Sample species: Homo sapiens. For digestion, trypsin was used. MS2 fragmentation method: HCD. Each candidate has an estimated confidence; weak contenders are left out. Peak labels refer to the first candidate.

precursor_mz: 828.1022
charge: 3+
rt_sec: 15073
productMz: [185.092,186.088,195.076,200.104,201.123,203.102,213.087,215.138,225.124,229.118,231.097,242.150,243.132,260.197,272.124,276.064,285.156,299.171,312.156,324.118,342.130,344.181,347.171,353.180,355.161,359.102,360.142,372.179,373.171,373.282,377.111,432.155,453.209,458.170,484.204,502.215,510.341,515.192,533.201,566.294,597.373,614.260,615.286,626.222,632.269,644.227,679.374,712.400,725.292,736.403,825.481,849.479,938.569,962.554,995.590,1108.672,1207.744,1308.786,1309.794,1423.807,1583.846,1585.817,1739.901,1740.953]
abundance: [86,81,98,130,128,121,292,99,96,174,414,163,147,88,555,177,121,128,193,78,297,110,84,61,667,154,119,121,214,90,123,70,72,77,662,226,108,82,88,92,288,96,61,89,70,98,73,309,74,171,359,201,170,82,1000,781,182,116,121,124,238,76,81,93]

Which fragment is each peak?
{"186.088": "int QG", "201.123": "int TV", "203.102": "int ET-CO", "213.087": "int ET-H2O", "215.138": "int EL-CO", "225.124": "int EL-H2O", "229.118": "int LD", "231.097": "int ET", "242.150": "int LQ", "243.132": "int EL", "260.197": "y2", "272.124": "b2", "276.064": "int C[+57.0215]D", "285.156": "int QGV", "299.171": "int LQG", "342.130": "int ETE-H2O", "344.181": "int TEL", "355.161": "b3-H2O", "359.102": "int C[+57.0215]DT-H2O", "360.142": "int ETE", "373.171": "b3", "373.282": "y3", "377.111": "int C[+57.0215]DT", "432.155": "int GVC[+57.0215]D", "453.209": "int LDSH", "484.204": "b4-H2O", "502.215": "b4", "510.341": "y4", "597.373": "y5", "712.400": "y6", "825.481": "y7", "938.569": "y8", "995.590": "y9", "1108.672": "y10", "1207.744": "y11", "1308.786": "y12", "1309.794": "y12 13C", "1423.807": "y13", "1583.846": "y14"}

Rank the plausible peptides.
[+43.0058]-VETELQGVC[+57.0215]DTVLGLLDSHLIK (firm, 99%)

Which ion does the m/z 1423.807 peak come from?
Ion: y13. m/z: 1423.807. Corresponds to the last 13 residues (DTVLGLLDSHLIK), charge 1+.

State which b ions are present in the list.
b2, b3 and b4.

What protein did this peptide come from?
14-3-3 protein sigma (SFN, P31947), residues 88 to 109.

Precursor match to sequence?
The computed m/z is 828.1001; the error is therefore +2.5 ppm.